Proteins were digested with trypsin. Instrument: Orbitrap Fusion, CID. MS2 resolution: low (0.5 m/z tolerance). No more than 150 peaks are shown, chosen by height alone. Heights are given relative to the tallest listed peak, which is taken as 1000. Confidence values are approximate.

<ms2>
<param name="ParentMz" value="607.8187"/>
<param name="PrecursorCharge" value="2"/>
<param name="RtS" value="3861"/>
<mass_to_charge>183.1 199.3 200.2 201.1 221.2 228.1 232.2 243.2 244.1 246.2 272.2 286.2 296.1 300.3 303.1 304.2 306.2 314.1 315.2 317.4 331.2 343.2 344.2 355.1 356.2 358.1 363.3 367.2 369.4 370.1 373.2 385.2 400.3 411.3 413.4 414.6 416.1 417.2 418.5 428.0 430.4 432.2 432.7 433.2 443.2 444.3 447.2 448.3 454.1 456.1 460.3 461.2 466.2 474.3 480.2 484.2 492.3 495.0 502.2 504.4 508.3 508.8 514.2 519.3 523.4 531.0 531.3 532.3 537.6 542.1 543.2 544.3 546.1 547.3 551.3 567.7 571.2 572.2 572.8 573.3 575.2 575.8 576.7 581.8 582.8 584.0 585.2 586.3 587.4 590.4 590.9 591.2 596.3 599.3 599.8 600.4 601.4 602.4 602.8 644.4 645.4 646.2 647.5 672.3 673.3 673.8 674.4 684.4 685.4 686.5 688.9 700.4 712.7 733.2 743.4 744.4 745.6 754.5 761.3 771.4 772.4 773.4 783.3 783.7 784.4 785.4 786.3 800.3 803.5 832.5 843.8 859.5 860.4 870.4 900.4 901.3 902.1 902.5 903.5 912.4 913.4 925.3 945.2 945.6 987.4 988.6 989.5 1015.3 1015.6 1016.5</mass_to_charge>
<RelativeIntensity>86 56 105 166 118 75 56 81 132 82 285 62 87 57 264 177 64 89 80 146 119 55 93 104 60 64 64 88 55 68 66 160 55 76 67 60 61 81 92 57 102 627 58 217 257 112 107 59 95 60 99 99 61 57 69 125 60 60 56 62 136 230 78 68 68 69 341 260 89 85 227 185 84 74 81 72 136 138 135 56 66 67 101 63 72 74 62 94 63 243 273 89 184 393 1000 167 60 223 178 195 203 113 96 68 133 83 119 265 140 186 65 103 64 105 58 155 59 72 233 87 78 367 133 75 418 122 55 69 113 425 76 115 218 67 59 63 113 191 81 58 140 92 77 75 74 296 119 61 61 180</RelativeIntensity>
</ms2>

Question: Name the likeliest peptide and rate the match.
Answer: AEIEQIVEQR, probability 0.99

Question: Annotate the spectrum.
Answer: [(183.1, "b2-H2O"), (201.1, "b2"), (296.1, "b3-H2O"), (303.1, "y2"), (314.1, "b3"), (432.2, "y3"), (443.2, "b4"), (531.3, "y4"), (571.2, "b5"), (599.3, "prec-H2O++"), (599.8, "prec-NH3++"), (644.4, "y5"), (684.4, "b6"), (685.4, "b6 isotope"), (754.5, "y6-H2O"), (912.4, "b8")]

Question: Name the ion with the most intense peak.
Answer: m/z 599.8 is assigned as prec-NH3++, that is, the whole peptide after loss of ammonia.

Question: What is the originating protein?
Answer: CDAN1-interacting nuclease 1 (AB1Y20_017869, A0AB34JMX4), residues 113 to 122; it is shared, with other genes numbering 1.